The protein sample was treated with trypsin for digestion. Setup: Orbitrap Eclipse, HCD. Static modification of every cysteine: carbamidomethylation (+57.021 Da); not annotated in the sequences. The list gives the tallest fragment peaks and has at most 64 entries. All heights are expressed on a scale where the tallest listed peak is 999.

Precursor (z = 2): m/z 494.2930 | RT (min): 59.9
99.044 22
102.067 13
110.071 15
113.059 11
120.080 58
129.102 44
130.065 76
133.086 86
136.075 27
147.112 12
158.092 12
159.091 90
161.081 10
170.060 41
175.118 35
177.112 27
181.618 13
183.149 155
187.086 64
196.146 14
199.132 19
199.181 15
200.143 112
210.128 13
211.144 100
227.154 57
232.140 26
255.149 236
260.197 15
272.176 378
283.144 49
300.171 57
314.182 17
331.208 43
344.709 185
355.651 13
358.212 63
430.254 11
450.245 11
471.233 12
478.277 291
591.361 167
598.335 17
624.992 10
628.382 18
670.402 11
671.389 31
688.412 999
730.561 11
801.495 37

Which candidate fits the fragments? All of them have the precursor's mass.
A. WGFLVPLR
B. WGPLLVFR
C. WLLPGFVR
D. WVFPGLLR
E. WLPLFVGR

Which one? E, WLPLFVGR.

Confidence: 99%
Fragment ions: F immonium (120.080); y1-17 (158.092); W immonium (159.091); y1 (175.118); int LP-28 (183.149); int LP (211.144); y2 (232.140); a2 (272.176); b2 (300.171); y3-17 (314.182); y3 (331.208); y6^2 (344.709); int PLF (358.212); y4 (478.277); y5 (591.361); y6-17 (671.389); y6 (688.412); y7 (801.495)